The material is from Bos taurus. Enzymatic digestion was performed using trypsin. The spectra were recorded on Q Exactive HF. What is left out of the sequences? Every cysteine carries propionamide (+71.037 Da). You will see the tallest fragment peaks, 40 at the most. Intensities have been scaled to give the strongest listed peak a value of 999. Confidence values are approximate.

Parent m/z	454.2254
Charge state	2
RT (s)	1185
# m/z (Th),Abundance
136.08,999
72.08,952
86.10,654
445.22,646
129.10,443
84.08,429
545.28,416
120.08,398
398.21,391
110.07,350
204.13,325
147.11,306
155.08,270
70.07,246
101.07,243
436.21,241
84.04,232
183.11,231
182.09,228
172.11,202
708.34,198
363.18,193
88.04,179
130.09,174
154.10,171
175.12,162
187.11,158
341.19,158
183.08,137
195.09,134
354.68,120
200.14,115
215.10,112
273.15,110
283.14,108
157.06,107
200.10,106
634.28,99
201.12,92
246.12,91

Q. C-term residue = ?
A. The residue is lysine (K).

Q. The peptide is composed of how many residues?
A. Residue count: 8.

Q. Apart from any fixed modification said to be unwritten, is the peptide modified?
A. No modification to report.

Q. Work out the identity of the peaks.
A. 84.04 Imm-Q-NH3, 84.08 Imm-K-NH3, 101.07 a1, 110.07 Imm-H, 120.08 Imm-F, 129.10 y1-H2O, 130.09 y1-NH3, 136.08 Imm-Y, 147.11 y1, 172.11 a2, 182.09 b2-H2O, 183.08 b2-NH3, 187.11 y2-NH3, 195.09 internal GH, 200.10 b2, 204.13 y2, 273.15 y5++, 341.19 y3, 354.68 y6++, 398.21 y4, 445.22 prec-H2O++, 545.28 y5, 708.34 y6

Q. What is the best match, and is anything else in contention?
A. QAYFGHGK (confidence 99%)

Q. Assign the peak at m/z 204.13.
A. You are looking at y2 at m/z 204.13, which corresponds to the last 2 residues (GK), charge 1+.

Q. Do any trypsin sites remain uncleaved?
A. No site was missed.

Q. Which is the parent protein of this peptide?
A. Carnitine O-palmitoyltransferase 1, muscle isoform (CPT1A, A0A3Q1M507), residues 396 to 403.

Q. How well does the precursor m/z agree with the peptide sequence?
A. The theoretical value, m/z 454.2247, yields a relative error of +1.6 ppm.